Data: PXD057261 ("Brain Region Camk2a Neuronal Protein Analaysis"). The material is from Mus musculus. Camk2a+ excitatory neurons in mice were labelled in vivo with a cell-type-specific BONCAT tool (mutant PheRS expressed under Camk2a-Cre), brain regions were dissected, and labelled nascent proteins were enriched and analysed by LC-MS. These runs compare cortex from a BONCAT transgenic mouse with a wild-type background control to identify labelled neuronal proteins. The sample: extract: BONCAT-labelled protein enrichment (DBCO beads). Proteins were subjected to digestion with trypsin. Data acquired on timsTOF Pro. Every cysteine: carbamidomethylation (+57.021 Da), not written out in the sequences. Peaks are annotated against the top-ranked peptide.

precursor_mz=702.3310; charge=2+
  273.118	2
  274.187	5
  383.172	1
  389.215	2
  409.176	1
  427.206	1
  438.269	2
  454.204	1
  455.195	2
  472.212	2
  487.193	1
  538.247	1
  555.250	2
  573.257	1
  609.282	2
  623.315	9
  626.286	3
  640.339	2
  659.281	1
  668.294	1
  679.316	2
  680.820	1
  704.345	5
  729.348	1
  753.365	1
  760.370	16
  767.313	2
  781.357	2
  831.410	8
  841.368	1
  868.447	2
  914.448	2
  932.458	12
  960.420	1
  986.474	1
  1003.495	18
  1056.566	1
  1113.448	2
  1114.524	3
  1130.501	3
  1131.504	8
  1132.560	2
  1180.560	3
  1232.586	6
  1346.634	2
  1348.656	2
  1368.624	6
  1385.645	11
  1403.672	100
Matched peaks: 274.187 -> y2, 389.215 -> y3, 623.315 -> y5, 760.370 -> y6, 831.410 -> y7, 932.458 -> y8, 1003.495 -> y9, 1232.586 -> y11, 1346.634 -> y12, 273.118 -> b3, 472.212 -> b5, 573.257 -> b6, 781.357 -> b8, 1130.501 -> b11, 914.448 -> y8-H2O, 986.474 -> y9-NH3, 1114.524 -> y10-NH3, 383.172 -> b4-H2O, 454.204 -> b5-H2O, 455.195 -> b5-NH3, 555.250 -> b6-H2O, 626.286 -> b7-H2O, 1113.448 -> b11-NH3, 753.365 -> a8, 1403.672 -> p, 487.193 -> internal HSFD
Plausible peptides:
#1 GNTQATAHSFDVR (0.90)
Molecular formula: C58H90N20O21; Mass error: -8.2 ppm; Share of listed intensity explained: 77%; Observed mass: 1402.647 Da